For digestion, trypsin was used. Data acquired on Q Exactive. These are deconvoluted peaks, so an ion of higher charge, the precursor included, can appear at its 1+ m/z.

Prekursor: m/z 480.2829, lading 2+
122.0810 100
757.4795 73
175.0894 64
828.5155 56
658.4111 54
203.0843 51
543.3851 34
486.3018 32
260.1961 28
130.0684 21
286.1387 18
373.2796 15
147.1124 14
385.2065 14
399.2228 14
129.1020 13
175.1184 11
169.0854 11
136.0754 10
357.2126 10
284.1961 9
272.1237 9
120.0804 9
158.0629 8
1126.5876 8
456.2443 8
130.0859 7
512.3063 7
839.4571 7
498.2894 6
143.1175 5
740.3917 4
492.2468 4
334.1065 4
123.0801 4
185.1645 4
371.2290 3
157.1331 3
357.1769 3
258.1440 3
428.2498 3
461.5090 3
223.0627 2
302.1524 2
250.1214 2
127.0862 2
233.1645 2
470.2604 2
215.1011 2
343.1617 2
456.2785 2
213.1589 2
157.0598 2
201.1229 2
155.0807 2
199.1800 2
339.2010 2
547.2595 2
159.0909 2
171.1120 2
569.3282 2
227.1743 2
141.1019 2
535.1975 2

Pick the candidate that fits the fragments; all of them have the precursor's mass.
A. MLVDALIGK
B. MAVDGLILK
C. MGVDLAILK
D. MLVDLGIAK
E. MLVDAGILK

It's B: MAVDGLILK.

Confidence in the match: near certain, 99%
Peak labels: 129.1020 y1-H2O; 130.0859 y1-NH3; 143.1175 internal AV-CO; 147.1124 y1; 171.1120 internal AV; 175.0894 a2; 199.1800 internal LI-CO; 203.0843 b2; 215.1011 internal VD; 227.1743 internal LI; 260.1961 y2; 272.1237 internal VDG; 284.1961 internal GLI; 286.1387 internal AVD; 302.1524 b3; 343.1617 internal AVDG; 373.2796 y3; 385.2065 internal VDGL; 399.2228 internal DGLI; 543.3851 y5; 658.4111 y6; 757.4795 y7; 828.5155 y8